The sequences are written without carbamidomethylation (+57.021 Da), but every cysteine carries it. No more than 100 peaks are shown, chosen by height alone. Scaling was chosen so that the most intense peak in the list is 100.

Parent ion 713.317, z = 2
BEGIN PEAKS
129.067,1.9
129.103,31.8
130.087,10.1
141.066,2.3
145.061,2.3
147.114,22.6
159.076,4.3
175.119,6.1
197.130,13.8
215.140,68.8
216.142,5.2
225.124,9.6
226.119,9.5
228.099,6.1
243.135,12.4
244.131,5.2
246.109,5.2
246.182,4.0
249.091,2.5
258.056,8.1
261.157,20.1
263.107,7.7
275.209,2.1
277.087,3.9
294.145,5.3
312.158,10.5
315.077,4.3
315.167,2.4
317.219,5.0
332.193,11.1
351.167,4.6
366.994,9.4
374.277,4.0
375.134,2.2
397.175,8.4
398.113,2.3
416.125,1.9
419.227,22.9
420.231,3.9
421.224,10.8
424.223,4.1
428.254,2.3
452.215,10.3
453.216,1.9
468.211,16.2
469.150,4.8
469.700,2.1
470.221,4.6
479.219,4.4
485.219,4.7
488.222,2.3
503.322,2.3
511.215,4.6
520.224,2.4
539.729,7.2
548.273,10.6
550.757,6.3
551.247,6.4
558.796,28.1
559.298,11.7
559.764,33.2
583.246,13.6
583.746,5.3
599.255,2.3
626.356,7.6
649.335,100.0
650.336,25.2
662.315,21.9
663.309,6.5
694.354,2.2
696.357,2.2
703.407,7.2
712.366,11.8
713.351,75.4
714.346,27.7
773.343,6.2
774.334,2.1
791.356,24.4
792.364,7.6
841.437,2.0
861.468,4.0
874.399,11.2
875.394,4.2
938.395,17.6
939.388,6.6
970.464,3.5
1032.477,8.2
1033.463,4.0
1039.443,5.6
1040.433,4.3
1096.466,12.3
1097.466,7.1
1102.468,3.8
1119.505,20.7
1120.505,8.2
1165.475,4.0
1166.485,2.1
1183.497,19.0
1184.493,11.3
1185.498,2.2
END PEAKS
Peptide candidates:
1) ELSGTM(+15.99)ENESANK (prob. 99%)
Modifications: oxidation on M6; Theoretical neutral mass: 1424.6089 Da; Bonds covered: 11 of 12; Precursor neutral mass: 1424.619 Da; Residues the ladder does not order: E1-L2
Labelled peaks:
y1-H2O	129.103
y1-NH3	130.087
internal GT-H2O	141.066
internal SG	145.061
y1	147.114
internal GT	159.076
a2	215.140
a2 iso1	216.142
b2-H2O	225.124
internal SGT-H2O	228.099
b2	243.135
y2-NH3	244.131
internal SGT	246.109
internal TM(+15.99)	249.091
y2	261.157
internal M(+15.99)E	277.087
b3-H2O	312.158
y3-NH3	315.167
y3	332.193
y4	419.227
y4 iso1	420.231
y8++	469.700
y9-CH4SO++	488.222
y9-H2O++	511.215
y9++	520.224
y10-H2O++	539.729
y5	548.273
y11-H2O++	583.246
y11-H2O++ iso1	583.746
y6	662.315
y7-H2O	773.343
y7-NH3	774.334
y7	791.356
y7 iso1	792.364
y8-CH4SO	874.399
y8	938.395
y9	1039.443
y10	1096.466
y10 iso1	1097.466
y11-CH4SO	1119.505
y11-CH4SO iso1	1120.505
b11	1165.475
b11 iso1	1166.485
y11	1183.497
y11 iso1	1184.493
y11 iso2	1185.498

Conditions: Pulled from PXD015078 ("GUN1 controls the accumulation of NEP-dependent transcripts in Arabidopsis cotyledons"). Sample from Arabidopsis thaliana. The sample: strain: Col-0; genotype: wild type; material: seedlings (cotyledons); treatment: lincomycin; time: 6 days after sowing; extract: soluble protein fraction. The peptides come from proteins digested with trypsin. The spectra were recorded on Q Exactive.